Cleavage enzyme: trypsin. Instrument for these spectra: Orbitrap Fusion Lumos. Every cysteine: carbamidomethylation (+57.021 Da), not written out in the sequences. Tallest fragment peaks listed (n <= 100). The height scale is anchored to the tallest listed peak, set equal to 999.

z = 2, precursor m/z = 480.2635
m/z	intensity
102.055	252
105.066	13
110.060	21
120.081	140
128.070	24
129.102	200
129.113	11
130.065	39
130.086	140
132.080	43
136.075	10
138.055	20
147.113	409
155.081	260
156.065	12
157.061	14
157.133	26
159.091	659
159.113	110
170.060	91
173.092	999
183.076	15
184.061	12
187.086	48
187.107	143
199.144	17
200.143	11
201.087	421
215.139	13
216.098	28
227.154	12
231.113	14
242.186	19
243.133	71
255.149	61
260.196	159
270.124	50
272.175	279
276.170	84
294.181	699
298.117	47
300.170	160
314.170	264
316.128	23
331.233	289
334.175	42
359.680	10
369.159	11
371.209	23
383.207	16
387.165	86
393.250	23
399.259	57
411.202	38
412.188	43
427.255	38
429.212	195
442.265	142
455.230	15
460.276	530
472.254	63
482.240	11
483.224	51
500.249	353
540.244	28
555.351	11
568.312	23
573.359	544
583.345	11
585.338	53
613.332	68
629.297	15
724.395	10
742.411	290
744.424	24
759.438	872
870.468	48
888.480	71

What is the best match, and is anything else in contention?
* AEWIEAIK (confident, 99%)

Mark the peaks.
147.113 is y1; 260.196 is y2; 331.233 is y3; 460.276 is y4; 573.359 is y5; 759.438 is y6; 888.480 is y7; 201.087 is b2; 387.165 is b3; 500.249 is b4; 629.297 is b5; 129.102 is y1-H2O; 130.086 is y1-NH3; 242.186 is y2-H2O; 442.265 is y4-H2O; 555.351 is y5-H2O; 742.411 is y6-NH3; 870.468 is y7-H2O; 183.076 is b2-H2O; 369.159 is b3-H2O; 482.240 is b4-H2O; 173.092 is a2; 472.254 is a4; 215.139 is internal-IE-CO; 243.133 is internal-IE; 272.175 is internal-WI-CO; 298.117 is internal-EW-H2O; 300.170 is internal-WI; 314.170 is internal-IEA; 316.128 is internal-EW; 411.202 is internal-EWI-H2O; 427.255 is internal-IEAI; 429.212 is internal-EWI; 102.055 is imm(E); 159.091 is imm(W)

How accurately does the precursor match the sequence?
theoretical_mz=480.2635; error=+0.1 ppm.

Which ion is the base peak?
m/z 173.092 is labelled a2, which refers to the first 2 residues (AE), charge 1+, minus CO.

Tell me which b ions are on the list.
b2, b3, b4 and b5.